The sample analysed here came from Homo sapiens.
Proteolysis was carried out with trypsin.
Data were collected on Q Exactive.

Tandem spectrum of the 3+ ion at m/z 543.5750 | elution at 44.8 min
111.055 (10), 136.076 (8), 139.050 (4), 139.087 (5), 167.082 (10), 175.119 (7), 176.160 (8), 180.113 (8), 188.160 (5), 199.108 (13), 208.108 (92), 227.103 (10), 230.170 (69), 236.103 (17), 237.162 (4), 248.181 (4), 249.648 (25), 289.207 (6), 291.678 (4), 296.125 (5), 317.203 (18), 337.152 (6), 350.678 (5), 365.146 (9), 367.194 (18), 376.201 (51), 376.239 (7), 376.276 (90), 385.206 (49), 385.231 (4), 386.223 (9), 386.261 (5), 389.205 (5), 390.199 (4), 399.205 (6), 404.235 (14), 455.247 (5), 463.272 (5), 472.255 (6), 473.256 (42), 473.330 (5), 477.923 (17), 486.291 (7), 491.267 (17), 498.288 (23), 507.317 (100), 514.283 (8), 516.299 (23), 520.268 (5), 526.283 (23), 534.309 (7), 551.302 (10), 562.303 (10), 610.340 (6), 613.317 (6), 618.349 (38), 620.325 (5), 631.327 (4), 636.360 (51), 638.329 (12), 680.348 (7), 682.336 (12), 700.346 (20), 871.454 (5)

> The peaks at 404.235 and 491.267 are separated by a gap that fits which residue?
The residue mass of serine (S) is 87.032, which matches the gap of 87.032.

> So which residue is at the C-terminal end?
Residue: lysine (K).

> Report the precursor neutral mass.
In daltons, 1627.703, from (m/z − 1.00728) × 3.

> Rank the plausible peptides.
- (tmt)-SSSAS(ph)S(ph)PEMK(tmt)	confident, 99%

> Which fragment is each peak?
  376.276 y1
  507.317 y2
  636.360 y3
  317.203 b1
  404.235 b2
  491.267 b3
  562.303 b4
  618.349 y3-H2O
  386.223 b2-H2O
  473.256 b3-H2O
  631.327 b5-H3PO4
  289.207 a1
  376.239 a2
  463.272 a3
  534.309 a4
  230.170 tag ion

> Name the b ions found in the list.
b1, b2, b3 and b4.

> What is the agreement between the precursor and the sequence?
Calc. m/z 543.5730, error +3.7 ppm.

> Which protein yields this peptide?
Serine/arginine repetitive matrix protein 2 (SRRM2, Q9UQ35), residues 1419 to 1428.

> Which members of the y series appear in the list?
y1, y2 and y3.